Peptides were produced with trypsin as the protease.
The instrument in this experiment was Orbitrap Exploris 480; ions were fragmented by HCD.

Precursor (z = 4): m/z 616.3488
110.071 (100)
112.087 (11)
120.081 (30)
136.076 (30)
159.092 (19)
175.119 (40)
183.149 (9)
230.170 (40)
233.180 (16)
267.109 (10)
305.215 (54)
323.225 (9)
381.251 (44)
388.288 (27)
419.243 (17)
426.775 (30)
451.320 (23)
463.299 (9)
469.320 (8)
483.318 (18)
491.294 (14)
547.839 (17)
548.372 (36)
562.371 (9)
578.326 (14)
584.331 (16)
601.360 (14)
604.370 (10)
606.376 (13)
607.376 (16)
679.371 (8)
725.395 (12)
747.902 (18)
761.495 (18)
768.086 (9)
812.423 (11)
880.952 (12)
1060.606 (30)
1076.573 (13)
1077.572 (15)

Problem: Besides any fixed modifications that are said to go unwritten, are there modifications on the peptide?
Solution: Yes, list a TMTpro tag on the N-terminus, a TMTpro tag on K6 and a TMTpro tag on K13.

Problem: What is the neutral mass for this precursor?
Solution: Take the m/z, subtract 1.00728, multiply what remains by 4, and you get 2461.366 Da.

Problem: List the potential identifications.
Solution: [TMTpro]-WSFMNK[TMTpro]PSDGRPK[TMTpro] [high]

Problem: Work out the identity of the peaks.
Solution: 305.22 (cleaved tag), 381.25 (y4(2+)), 548.37 (y2), 1060.61 (y7), 120.08 (imm F), 451.32 (y1), 159.09 (imm W), 761.50 (y4), 491.29 (b1), 578.33 (b2), 725.40 (b3), 112.09 (imm R-17), 463.30 (a1)

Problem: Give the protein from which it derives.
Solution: NADH dehydrogenase [ubiquinone] flavoprotein 1, mitochondrial (NDUFV1, P49821), residues 99 to 111.

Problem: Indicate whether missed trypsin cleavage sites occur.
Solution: The peptide contains none.

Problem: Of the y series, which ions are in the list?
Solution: y1, y2, y4 and y7.

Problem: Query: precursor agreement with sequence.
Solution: Compared with the calculated m/z (616.3503), the error amounts to -2.5 ppm.